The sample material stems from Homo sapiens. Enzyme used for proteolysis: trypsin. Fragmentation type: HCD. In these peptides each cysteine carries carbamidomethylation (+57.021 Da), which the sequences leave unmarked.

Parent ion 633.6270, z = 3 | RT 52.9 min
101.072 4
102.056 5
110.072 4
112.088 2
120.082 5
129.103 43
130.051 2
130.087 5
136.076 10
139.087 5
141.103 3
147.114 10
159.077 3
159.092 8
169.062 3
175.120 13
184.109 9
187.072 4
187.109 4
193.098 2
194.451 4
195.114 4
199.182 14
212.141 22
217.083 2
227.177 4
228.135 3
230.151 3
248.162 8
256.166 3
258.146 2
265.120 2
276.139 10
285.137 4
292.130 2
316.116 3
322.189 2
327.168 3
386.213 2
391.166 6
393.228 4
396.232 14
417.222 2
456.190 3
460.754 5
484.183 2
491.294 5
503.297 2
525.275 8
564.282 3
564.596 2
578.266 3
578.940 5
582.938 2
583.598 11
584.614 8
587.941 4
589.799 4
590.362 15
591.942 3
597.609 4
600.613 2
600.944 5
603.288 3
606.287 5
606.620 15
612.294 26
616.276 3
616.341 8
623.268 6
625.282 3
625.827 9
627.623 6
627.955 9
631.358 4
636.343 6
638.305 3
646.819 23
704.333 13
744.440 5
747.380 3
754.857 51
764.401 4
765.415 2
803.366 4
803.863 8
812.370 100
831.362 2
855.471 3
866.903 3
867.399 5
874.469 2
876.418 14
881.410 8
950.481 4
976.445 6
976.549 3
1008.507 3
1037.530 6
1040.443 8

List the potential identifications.
M(ox)KDTDNEEEIREAFR
Estimated confidence: secure

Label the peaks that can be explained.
{"y1": 175.120, "y2": 322.189, "y3": 393.228, "y6^2": 396.232, "y7^2": 460.754, "y8^2": 525.275, "y9^2": 589.799, "y10^2": 646.819, "y11^2": 704.333, "y12^2": 754.857, "y13^2": 812.370, "y14^2": 876.418, "y14^3": 584.614, "b2": 276.139, "b3": 391.166, "y10-NH3^2": 638.305, "y13-H2O^2": 803.366, "y13-NH3^2": 803.863, "b2-CH4SO": 212.141, "b3-CH4SO": 327.168, "precursor-CH4SO^3": 612.294, "precursor-H2O^3": 627.623, "precursor-NH3^3": 627.955, "internal DT": 217.083, "E immonium": 102.056, "R-NH3 immonium": 112.088, "F immonium": 120.082}